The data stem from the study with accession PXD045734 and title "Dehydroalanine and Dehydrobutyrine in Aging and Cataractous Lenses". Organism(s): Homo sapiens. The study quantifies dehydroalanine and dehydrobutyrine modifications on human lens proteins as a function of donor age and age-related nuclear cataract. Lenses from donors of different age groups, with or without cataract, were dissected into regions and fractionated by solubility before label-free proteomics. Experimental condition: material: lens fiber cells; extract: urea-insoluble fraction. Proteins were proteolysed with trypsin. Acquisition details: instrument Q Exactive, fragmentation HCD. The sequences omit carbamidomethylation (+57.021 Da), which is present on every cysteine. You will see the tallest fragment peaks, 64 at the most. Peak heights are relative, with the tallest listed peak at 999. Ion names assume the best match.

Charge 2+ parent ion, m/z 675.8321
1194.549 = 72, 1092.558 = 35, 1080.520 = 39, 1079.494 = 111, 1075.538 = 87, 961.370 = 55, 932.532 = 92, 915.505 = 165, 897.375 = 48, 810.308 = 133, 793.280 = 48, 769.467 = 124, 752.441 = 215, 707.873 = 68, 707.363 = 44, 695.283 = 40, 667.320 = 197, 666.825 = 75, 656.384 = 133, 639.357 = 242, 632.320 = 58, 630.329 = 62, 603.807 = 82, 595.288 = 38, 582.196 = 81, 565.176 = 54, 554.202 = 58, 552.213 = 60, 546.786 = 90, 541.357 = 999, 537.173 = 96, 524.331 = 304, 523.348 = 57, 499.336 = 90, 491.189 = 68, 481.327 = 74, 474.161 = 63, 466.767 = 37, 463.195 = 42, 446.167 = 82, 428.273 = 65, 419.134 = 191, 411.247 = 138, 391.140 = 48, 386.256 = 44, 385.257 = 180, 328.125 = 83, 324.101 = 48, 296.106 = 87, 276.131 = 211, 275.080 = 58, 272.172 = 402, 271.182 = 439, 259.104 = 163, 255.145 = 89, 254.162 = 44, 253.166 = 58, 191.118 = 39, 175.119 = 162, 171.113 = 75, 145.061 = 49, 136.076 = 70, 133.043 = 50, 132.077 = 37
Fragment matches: 175.119 is y1 +R, 272.172 is y2 +P, 428.273 is y3 +R, 541.357 is y4 +I, 656.384 is y5 +D, 769.467 is y6 +L, 932.532 is y7 +Y, 466.767 is y7(2+), 1092.558 is y8 +C, 546.786 is y8(2+), 603.807 is y9(2+) +N, 632.320 is y10(2+) +G, 145.061 is b2 +SG, 259.104 is b3 +N, 419.134 is b4 +C, 582.196 is b5 +Y, 695.283 is b6 +L, 810.308 is b7 +D, 1079.494 is b9 +IR, 254.162 is y2-H2O, 255.145 is y2-NH3, 411.247 is y3-NH3, 523.348 is y4-H2O, 524.331 is y4-NH3, 639.357 is y5-NH3, 752.441 is y6-NH3, 915.505 is y7-NH3, 1075.538 is y8-NH3, 595.288 is y9-NH3(2+), 565.176 is b5-NH3, 793.280 is b7-NH3, 391.140 is a4, 554.202 is a5, 666.825 is prec-H2O(2+), 667.320 is prec-NH3(2+), 275.080 is internal-NC, 296.106 is internal-CY-CO, 324.101 is internal-CY, 552.213 is internal-CYLD, 133.043 is immonium C(cam), 136.076 is immonium Y
Candidates, best first:
1. SGNCYLDIRPR (firm, 99%)
Chemical formula: C56H91N19O18S
Calculated mass: 1349.6510 Da
Error: -1.0 ppm
Intensity explained: 72%
Bonds covered: 10 of 10
Source protein: Fibrillin-1 (FBN1, P35555)
Protein's organism: Homo sapiens